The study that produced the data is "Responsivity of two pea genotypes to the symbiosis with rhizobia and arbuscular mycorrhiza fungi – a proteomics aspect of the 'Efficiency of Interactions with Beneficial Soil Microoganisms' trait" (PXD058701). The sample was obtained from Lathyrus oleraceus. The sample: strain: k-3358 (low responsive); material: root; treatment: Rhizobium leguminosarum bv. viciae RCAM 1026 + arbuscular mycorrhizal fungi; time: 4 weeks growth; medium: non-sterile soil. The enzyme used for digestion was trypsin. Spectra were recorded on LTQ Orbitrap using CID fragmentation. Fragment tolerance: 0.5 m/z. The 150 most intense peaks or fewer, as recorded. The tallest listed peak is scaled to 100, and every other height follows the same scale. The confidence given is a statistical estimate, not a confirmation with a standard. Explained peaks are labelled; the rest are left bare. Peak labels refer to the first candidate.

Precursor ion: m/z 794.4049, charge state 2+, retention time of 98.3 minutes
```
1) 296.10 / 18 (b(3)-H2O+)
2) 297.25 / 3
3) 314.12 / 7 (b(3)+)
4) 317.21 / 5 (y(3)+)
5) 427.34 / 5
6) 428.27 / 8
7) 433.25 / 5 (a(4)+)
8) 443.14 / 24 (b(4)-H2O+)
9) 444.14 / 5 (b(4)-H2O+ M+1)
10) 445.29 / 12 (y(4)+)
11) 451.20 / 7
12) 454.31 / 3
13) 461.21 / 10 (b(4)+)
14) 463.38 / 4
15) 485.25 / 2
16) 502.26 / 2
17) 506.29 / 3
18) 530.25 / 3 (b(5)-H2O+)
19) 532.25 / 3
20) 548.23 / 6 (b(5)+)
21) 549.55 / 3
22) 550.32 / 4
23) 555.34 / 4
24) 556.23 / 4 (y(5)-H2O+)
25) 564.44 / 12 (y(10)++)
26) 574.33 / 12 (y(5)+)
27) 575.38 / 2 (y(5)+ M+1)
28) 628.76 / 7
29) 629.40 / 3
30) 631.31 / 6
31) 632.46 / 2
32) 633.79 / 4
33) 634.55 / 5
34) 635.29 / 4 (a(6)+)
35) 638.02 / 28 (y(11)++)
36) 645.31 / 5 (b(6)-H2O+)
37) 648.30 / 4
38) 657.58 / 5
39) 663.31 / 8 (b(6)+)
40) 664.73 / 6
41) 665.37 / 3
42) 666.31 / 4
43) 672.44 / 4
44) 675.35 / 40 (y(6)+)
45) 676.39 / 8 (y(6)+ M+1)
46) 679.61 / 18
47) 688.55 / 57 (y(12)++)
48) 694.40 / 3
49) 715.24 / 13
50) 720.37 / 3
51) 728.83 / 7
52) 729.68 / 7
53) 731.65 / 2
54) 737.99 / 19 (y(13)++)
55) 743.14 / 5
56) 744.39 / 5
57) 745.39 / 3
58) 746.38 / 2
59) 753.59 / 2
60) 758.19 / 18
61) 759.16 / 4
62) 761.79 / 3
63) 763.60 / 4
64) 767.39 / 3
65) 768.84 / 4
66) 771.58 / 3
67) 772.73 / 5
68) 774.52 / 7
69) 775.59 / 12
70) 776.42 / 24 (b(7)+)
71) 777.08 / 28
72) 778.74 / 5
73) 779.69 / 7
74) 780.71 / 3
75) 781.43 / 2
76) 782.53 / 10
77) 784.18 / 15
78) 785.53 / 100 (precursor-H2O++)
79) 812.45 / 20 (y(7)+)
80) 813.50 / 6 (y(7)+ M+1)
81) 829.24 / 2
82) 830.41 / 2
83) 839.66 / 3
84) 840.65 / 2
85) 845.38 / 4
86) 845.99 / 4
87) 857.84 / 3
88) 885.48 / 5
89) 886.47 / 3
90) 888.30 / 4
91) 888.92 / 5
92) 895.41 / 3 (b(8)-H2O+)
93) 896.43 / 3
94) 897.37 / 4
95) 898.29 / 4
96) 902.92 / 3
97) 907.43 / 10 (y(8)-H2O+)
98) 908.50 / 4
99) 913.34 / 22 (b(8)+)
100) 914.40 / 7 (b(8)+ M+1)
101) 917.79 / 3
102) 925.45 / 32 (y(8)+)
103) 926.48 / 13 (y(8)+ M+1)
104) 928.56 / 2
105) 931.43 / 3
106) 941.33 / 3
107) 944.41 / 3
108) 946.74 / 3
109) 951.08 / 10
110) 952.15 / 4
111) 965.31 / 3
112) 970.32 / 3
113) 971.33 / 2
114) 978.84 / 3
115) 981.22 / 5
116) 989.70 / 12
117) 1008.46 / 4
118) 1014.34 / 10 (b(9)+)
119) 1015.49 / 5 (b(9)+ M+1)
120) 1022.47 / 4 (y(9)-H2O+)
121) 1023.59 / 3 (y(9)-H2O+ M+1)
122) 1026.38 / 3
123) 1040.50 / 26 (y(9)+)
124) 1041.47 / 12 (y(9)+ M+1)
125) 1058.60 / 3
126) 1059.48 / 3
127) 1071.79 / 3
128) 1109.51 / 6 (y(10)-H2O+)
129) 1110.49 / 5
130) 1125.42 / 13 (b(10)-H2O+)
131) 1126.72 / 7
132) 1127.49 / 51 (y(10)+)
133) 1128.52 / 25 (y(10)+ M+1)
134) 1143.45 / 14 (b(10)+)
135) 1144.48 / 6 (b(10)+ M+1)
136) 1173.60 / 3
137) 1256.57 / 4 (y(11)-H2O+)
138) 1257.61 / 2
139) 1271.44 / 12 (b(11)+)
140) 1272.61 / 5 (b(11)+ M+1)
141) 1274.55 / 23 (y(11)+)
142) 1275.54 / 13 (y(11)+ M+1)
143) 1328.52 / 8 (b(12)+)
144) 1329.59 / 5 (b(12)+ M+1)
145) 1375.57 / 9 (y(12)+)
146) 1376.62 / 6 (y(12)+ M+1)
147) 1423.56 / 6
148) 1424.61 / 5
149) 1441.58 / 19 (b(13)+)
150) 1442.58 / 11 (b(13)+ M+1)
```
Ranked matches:
1. (ac)-AVTFSDLHTEQGIK (confidence 99%)
Modifications: acetylation on the N-terminus | Elemental formula: C70H110N18O24 | Theoretical neutral mass: 1586.7940 Da | Cleavages seen: 13 of 13 | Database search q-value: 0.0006 | From protein: Translation elongation factor EF1B beta/delta subunit guanine nucleotide exchange domain-containing protein (KIW84_020638, A0A9D4Y628) | Precursor neutral mass: 1586.795 Da